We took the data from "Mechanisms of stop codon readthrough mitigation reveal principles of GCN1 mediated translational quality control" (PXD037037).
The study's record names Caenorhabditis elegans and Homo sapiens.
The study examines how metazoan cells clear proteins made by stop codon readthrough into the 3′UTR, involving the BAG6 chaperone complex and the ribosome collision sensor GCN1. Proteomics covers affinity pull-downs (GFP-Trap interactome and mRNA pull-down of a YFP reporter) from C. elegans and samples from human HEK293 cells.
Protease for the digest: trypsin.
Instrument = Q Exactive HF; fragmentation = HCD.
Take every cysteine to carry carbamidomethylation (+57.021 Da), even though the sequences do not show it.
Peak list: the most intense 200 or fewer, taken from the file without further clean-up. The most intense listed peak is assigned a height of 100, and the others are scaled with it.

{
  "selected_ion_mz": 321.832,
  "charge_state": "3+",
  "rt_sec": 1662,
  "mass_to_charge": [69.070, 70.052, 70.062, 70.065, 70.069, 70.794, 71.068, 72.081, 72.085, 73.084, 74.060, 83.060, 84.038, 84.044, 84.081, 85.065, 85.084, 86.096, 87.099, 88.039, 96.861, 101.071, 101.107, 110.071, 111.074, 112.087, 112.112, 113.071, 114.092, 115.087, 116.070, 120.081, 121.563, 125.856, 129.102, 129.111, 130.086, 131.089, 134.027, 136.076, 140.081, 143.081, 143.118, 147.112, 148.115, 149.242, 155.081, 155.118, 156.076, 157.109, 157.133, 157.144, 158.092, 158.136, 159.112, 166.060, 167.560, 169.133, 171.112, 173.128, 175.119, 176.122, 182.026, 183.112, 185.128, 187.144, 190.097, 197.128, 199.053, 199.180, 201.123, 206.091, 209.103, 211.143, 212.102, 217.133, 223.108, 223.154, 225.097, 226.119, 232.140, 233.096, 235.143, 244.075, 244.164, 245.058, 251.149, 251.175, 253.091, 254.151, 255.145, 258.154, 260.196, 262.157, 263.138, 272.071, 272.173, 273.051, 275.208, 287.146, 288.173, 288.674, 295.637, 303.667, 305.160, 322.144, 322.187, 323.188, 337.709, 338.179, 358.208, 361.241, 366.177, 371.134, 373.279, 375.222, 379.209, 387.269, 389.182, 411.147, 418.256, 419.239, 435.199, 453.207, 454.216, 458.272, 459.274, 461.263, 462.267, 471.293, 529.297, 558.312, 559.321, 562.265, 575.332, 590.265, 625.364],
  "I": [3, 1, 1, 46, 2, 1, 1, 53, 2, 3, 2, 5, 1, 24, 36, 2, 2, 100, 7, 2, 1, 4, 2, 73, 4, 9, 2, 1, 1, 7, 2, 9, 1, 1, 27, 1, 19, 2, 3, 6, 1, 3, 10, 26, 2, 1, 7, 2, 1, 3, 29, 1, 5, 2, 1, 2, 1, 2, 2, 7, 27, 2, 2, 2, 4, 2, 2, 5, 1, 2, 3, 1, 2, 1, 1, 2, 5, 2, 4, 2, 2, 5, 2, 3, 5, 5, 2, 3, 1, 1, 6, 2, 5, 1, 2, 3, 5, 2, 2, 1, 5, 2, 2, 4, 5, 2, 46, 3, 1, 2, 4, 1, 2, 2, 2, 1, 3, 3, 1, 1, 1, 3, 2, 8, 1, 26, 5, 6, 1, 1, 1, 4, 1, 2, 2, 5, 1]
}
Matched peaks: 147.112 is y1; 74.060 is y1^2; 260.196 is y2; 373.279 is y3; 187.144 is y3^2; 575.332 is y5; 288.173 is y5^2; 129.102 is y1-H2O; 130.086 is y1-NH3; 558.312 is y5-NH3; 371.134 is b3-H2O; 201.123 is a2; 84.081 is imm. K-NH3; 86.096 is imm. L/I; 88.039 is imm. D; 101.107 is imm. K; 85.084 is imm. K-NH3 isotope; 87.099 is imm. L/I isotope; 131.089 is y1-NH3 isotope; 148.115 is y1 isotope; 288.674 is y5^2 isotope; 559.321 is y5-NH3 isotope
Best candidate: IDCDSLIK
Match probability: 80%
Precursor neutral mass: 962.474 Da
Probable co-eluting peptide: HSLDHLLK/3 at m/z 321.52, with 225.097 is b2; 338.179 is b3; 453.207 is b4; 590.265 is b5; 625.364 is y5